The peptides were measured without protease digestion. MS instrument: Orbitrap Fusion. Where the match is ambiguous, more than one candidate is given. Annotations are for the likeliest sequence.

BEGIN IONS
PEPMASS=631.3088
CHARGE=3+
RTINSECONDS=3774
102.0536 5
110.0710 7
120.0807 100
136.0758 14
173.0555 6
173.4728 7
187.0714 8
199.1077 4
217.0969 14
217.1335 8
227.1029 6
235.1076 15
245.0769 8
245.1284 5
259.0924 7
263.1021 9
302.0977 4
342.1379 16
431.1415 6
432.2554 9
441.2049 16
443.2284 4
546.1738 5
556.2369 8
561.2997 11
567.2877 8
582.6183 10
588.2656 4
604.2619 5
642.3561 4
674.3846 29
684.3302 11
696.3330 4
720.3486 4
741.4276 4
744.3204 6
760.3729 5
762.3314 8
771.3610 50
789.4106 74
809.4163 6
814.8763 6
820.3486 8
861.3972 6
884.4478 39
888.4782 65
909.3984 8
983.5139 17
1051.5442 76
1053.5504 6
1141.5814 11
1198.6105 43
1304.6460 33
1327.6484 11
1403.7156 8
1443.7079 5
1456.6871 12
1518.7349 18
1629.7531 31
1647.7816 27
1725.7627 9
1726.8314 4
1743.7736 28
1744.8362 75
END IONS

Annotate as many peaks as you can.
Imm-E = 102.0536, Imm-H = 110.0710, Imm-F = 120.0807, Imm-Y = 136.0758, y2-H2O = 187.0714, int(PE-CO) = 199.1077, a2 = 217.1335, int(PE) = 227.1029, int(ED) = 245.0769, b2 = 245.1284, y3 = 342.1379, y4 = 441.2049, y5 = 556.2369, b5 = 588.2656, int(PEDVY) = 604.2619, y6 = 684.3302, y7 = 771.3610, b7-H2O = 820.3486, y8 = 884.4478, b8 = 909.3984, y9 = 983.5139, y11 = 1141.5814, y12 = 1304.6460, y13 = 1403.7156, y14 = 1518.7349, y15 = 1647.7816, y16-H2O = 1726.8314, y16 = 1744.8362

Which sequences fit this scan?
FPEDVYSAVLSKDVHEG - firm, 99%

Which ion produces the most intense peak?
The identity of the m/z 120.0807 peak is Imm-F: the immonium ion of phenylalanine.